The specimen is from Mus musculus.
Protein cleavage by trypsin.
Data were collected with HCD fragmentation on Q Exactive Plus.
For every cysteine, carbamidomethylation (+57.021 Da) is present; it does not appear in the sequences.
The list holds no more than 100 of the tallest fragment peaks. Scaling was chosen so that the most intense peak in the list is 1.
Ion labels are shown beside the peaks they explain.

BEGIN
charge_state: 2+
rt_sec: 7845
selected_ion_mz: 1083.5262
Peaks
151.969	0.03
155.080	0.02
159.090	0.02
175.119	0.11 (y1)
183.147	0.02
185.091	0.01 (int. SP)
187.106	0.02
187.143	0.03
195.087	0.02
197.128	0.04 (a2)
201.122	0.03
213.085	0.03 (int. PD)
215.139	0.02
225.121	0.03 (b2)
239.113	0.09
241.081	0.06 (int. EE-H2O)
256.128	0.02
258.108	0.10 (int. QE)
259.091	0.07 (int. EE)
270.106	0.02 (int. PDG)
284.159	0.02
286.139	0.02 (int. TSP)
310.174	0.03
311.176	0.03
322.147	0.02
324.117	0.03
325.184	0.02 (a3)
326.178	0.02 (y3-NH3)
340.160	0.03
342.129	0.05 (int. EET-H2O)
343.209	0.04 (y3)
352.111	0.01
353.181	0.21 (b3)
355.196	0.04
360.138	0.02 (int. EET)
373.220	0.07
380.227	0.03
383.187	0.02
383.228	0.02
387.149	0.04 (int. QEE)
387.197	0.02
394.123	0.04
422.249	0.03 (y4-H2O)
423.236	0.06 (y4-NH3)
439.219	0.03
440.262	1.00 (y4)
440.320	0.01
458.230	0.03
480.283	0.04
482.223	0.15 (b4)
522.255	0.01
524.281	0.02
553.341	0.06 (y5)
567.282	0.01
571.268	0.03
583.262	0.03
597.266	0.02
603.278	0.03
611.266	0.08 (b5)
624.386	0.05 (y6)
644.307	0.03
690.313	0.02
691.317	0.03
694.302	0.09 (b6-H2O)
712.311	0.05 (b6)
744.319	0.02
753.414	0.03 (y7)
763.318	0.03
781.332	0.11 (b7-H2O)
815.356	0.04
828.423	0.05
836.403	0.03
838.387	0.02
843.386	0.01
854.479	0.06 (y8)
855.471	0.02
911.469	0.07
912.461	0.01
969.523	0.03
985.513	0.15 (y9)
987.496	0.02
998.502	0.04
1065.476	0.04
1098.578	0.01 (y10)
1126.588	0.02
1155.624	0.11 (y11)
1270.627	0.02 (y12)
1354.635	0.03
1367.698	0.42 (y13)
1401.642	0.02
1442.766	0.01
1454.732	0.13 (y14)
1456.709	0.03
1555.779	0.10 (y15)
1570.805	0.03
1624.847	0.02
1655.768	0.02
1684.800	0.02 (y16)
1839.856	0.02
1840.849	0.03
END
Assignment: [-17.0265]-QLQEETSPDGIMTEALPPAR (secure)
Modifications: cyclisation to pyroglutamate on the N-terminus
Formula: C92H148N24O34S
Mass error: +3.1 ppm
Intensity explained: 67%
Order not fixed by the main ion series: Q1-L2, P18-A19